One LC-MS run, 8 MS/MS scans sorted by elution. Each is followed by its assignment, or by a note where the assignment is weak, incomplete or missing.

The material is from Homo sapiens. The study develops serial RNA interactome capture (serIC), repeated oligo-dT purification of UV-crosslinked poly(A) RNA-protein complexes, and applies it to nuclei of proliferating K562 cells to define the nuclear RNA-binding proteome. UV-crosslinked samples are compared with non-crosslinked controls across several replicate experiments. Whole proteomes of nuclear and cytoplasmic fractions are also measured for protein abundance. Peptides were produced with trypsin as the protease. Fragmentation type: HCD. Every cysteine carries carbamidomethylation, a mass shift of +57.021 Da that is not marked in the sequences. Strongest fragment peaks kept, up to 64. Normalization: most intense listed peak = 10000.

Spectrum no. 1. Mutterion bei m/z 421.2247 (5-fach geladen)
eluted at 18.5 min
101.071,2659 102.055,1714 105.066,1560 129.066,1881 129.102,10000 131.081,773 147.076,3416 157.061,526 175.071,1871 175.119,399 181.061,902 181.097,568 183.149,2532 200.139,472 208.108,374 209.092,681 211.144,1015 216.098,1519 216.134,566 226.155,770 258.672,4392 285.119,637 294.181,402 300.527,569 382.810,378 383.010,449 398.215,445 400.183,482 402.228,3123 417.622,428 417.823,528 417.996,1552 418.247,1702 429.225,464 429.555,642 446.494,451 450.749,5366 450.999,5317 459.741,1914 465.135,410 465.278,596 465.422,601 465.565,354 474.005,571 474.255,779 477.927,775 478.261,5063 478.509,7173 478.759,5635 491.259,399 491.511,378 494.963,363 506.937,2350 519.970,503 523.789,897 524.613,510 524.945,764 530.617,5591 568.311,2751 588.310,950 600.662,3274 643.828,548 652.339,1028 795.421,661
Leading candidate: SSQPLASKQEKDGTEKRGR
Est. probability: 99%
Annotation:
530.617: y(14)+++
258.672: y(4)++
147.076: a(2)
600.662: y(16)+++
402.228: y(7)++
568.311: y(15)+++
101.071: immonium Q
506.937: y(13)+++
459.741: y(8)++
175.071: b(2)
102.055: immonium E
652.339: y(11)++
588.310: y(10)++
523.789: y(9)++
477.927: y(12)+++
795.421: y(14)++
285.119: b(3)-H2O
643.828: y(11)-NH3++
417.823: precursor-NH3^5
157.061: b(2)-H2O
400.183: b(4)
417.622: precursor-H2O^5
175.119: y(1)

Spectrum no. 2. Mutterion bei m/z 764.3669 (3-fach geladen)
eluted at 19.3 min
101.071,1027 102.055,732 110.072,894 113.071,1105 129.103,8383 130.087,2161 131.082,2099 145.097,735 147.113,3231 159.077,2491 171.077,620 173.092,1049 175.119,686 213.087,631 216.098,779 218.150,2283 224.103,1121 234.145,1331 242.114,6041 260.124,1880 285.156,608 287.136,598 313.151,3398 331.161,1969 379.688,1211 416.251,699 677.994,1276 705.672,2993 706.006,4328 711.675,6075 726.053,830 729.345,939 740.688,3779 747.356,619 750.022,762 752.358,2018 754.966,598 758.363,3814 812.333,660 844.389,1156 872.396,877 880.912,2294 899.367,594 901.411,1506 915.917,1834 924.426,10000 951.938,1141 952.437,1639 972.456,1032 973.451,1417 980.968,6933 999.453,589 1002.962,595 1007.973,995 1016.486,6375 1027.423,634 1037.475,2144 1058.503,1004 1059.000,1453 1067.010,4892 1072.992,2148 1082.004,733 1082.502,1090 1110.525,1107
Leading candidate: ASTALSNEQQARRDCQEQAK
Est. probability: 90%
Annotation:
924.426: y(15)++
129.103: y(1)-H2O
980.968: y(16)++
1016.486: y(17)++
711.675: y(18)+++
242.114: b(3)-H2O
1067.010: y(18)++
758.363: precursor-H2O+++
740.688: y(19)+++
313.151: b(4)-H2O
147.113: y(1)
159.077: b(2)
880.912: y(14)++
218.150: y(2)
130.087: y(1)-NH3
1072.992: b(19)++
1037.475: b(18)++
131.082: a(2)
331.161: b(4)
260.124: b(3)
915.917: y(15)-NH3++
1059.000: y(18)-NH3++ 13C
973.451: b(17)++
677.994: y(17)+++
1110.525: y(19)++
173.092: int. TA
972.456: y(16)-NH3++
101.071: immonium Q
1058.503: y(18)-NH3++
1007.973: y(17)-NH3++
872.396: y(14)-NH3++
145.097: int. TA-CO
102.055: immonium E

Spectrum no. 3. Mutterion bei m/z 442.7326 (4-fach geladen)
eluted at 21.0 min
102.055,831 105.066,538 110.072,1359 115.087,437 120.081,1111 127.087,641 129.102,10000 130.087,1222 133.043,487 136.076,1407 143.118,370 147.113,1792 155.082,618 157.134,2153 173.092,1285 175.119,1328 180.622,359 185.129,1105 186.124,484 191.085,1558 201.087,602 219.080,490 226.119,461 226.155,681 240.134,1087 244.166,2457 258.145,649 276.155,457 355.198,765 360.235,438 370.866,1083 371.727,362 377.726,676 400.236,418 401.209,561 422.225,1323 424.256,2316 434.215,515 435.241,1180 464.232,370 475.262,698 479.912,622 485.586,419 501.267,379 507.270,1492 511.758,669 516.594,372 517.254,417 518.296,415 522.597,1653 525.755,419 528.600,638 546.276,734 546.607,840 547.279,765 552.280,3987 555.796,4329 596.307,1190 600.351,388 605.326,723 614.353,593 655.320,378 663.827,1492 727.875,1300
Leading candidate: LAEKYRECLSNKEK
Est. probability: 99%
Annotation:
129.102: y(1)-H2O
552.280: y(13)+++
424.256: b(4)-H2O
157.134: a(2)
147.113: y(1)
663.827: y(10)++
136.076: immonium Y
727.875: y(11)++
130.087: y(1)-NH3
185.129: b(2)
102.055: immonium E
605.326: b(5)
258.145: y(2)-H2O
528.600: y(12)+++
133.043: immonium C(cam)
276.155: y(2)
485.586: y(11)+++
525.755: b(8)++
518.296: y(4)
501.267: y(4)-NH3
655.320: y(10)-NH3++

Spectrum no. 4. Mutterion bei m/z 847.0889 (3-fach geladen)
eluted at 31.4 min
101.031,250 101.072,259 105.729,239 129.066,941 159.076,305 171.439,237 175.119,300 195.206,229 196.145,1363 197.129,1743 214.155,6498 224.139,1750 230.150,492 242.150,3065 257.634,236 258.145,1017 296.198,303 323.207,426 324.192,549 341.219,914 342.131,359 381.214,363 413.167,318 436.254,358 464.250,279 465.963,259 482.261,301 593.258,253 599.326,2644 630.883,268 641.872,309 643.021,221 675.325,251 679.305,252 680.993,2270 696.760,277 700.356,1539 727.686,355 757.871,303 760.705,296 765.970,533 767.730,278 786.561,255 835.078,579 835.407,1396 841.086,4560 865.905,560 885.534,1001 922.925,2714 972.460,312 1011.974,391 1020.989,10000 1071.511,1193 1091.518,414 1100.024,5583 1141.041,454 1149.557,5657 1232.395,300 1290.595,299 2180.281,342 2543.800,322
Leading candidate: QIVGTPVNSEDSDTRQTSHLQAR
Est. probability: 99%
Annotation:
1020.989: y(18)++
214.155: a(2)
1149.557: y(21)++
1100.024: y(20)++
841.086: precursor-H2O+++
242.150: b(2)
922.925: y(16)++
599.326: y(10)++
224.139: b(2)-H2O
197.129: int. PV
700.356: y(12)++
1071.511: y(19)++
258.145: int. VGT
341.219: b(3)
865.905: y(15)++
324.192: b(3)-NH3
1141.041: y(21)-NH3++
323.207: b(3)-H2O
1091.518: y(20)-NH3++
1011.974: y(18)-H2O++
381.214: b(4)-NH3
972.460: y(17)++
159.076: int. GT
757.871: y(13)++
482.261: b(5)-NH3
175.119: y(1)
101.072: a(1)

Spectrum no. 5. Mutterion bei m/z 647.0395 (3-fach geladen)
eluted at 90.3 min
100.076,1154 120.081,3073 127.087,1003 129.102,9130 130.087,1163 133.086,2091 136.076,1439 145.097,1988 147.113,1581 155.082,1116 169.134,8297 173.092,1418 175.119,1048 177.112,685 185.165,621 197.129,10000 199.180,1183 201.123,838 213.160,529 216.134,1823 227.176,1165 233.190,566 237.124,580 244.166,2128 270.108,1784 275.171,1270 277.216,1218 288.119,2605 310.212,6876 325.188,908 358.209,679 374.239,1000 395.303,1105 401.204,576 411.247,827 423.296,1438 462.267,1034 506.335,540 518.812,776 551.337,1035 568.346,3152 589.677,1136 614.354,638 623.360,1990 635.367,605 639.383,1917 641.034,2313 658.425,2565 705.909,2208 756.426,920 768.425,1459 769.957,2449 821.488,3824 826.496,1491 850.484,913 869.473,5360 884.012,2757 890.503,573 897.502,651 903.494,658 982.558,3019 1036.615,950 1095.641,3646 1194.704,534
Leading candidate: ATDLKNLFSKYGKVVGAK
Est. probability: 99%
Annotation:
129.102: y(1)-H2O
821.488: y(8)
120.081: immonium F
884.012: y(16)++
288.119: b(3)
658.425: y(7)
769.957: y(14)++
641.034: precursor-H2O+++
705.909: y(13)++
623.360: y(17)+++
145.097: a(2)
270.108: b(3)-H2O
147.113: y(1)
826.496: y(15)++
136.076: immonium Y
173.092: b(2)
275.171: y(3)
130.087: y(1)-NH3
589.677: y(16)+++
155.082: b(2)-H2O
551.337: y(15)+++
374.239: y(4)
1036.615: y(10)
756.426: b(7)
201.123: y(2)-NH3
411.247: y(8)++
518.812: y(10)++
903.494: b(8)
401.204: b(4)

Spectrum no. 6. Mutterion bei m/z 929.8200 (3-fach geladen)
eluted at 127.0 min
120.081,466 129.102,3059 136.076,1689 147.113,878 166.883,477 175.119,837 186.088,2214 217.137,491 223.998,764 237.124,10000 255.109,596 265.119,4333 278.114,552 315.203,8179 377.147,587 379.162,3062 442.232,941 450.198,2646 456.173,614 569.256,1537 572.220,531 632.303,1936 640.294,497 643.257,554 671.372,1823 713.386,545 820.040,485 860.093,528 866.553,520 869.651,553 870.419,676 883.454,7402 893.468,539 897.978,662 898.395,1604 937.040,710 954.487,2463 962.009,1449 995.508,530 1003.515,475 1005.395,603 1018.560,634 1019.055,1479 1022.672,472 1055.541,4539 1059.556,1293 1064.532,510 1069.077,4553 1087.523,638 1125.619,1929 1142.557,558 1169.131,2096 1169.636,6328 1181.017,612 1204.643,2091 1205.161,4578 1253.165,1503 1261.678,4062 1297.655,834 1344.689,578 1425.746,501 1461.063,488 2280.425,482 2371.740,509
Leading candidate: TYNASITLQQQLKELTAPDENIPAK isolated at M+1
Est. probability: 90%
Annotation:
237.124: a(2)
315.203: y(3)
883.454: y(8)
1169.636: y(21)++ 13C
1069.077: y(19)++
1055.541: y(10)
265.119: b(2)
1261.678: y(23)++
379.162: b(3)
129.102: y(1)-H2O
450.198: b(4)
954.487: y(9)
186.088: int. NA
1169.131: y(21)++
1204.643: y(22)++
632.303: b(6)-H2O
1125.619: y(20)++
671.372: y(6)
136.076: immonium Y
569.256: int. PDENI
1253.165: y(23)-NH3++
1019.055: y(18)++ 13C
962.009: y(17)++
442.232: y(8)++
147.113: y(1)
1297.655: y(12)
897.978: y(16)++
1018.560: y(18)++
456.173: int. PDEN
1344.689: b(12)-NH3
278.114: int. YN
713.386: y(13)++
1425.746: y(13)

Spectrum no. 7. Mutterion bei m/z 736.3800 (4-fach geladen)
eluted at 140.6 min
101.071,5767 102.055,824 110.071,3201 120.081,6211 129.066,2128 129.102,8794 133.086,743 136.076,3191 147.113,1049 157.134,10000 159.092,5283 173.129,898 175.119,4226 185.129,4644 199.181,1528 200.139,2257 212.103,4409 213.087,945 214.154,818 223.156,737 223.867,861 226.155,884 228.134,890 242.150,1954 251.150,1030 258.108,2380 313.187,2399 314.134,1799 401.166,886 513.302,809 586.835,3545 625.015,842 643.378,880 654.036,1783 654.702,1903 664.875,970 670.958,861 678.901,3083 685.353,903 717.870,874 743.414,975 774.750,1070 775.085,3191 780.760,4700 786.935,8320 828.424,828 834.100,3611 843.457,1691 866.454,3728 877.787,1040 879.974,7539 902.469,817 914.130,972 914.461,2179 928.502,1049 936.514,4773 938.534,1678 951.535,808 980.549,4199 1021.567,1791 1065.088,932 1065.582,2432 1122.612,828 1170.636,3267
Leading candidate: ALQECPNSGILWSEAIFLEARPQRR isolated at M+1
Est. probability: 55%
Alternative assignments: ALQECPN(+0.98)SGILWSEAIFLEARPQRR - 30%; ALQ(+0.98)ECPNSGILWSEAIFLEARPQRR - 5%
Annotation, assuming the first:
157.134: a(2)
786.935: y(13)++
879.974: y(14)++
120.081: immonium F
101.071: immonium Q
159.092: immonium W
936.514: y(15)++
780.760: y(20)+++
185.129: b(2)
212.103: int. PN
175.119: y(1)
834.100: y(21)+++
586.835: y(9)++
1170.636: y(20)++
678.901: y(11)++
1065.582: y(18)++ 13C
313.187: b(3)
258.108: int. QE
242.150: int. LQ
1021.567: y(17)++
743.414: y(12)++
1065.088: y(18)++
643.378: y(10)++
102.055: immonium E
214.154: int. LQ-CO
513.302: y(8)++

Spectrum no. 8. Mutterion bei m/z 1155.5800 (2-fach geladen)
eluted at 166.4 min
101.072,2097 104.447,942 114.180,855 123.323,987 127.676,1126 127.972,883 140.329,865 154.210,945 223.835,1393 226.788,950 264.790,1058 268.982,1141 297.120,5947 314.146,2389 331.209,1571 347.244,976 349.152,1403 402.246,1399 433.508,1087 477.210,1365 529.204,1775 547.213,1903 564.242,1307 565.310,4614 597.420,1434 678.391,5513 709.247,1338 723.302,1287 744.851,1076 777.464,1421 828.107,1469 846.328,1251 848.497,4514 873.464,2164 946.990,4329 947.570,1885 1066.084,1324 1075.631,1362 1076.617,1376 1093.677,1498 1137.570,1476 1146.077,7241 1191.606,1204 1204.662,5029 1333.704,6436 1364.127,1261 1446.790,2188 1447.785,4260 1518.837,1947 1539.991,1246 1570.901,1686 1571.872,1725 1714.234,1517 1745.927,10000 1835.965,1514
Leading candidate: QGQYSPMAIEEQVAVIYAGVR isolated at M+1
Est. probability: 90%
Annotation:
1745.927: y(16)
1146.077: precursor-H2O++
1333.704: y(12)
297.120: b(3)-NH3
678.391: y(6)
1204.662: y(11)
565.310: y(5)
848.497: y(8)
1447.785: y(13) 13C
314.146: b(3)
1446.790: y(13)
873.464: y(16)++
101.072: a(1)
547.213: b(5)-NH3
947.570: y(9)
331.209: y(3)
777.464: y(7)
349.152: int. GQY
402.246: y(4)
477.210: b(4)
1075.631: y(10)
564.242: b(5)